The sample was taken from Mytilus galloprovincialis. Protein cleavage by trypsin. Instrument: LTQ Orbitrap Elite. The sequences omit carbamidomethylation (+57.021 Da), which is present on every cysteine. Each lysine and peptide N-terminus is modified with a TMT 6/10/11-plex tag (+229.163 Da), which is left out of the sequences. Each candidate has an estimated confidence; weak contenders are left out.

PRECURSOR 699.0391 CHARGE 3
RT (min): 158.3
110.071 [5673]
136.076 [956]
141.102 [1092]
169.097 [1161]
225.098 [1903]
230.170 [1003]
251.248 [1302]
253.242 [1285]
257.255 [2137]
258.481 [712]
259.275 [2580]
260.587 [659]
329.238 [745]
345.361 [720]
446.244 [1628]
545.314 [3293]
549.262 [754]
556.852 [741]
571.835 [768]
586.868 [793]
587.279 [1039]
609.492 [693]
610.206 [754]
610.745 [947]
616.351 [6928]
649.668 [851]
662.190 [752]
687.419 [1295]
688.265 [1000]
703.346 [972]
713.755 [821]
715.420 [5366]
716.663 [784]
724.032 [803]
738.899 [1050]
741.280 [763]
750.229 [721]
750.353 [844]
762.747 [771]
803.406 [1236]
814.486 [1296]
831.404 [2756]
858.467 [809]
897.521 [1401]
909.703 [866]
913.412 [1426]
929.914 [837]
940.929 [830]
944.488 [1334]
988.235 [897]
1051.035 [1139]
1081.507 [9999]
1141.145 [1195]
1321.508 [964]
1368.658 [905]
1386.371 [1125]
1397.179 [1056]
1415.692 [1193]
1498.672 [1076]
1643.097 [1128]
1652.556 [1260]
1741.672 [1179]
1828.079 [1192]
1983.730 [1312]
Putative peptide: VTN(+0.98)AVVTVPAYFNDAQR
Confidence: secure, 98%
Alternatives: none in contention
Matched intensity: 35% | Residues the ladder does not order: T2-N3, T7-V8, P9-A10, F12-R17
Annotated peaks:
ion	m/z
Y immonium	136.076
tag ion	230.170
b1	329.238
b3	545.314
b4	616.351
b5	715.420
y6	750.353
b6	814.486
b7-18	897.521
y7	913.412
y9	1081.507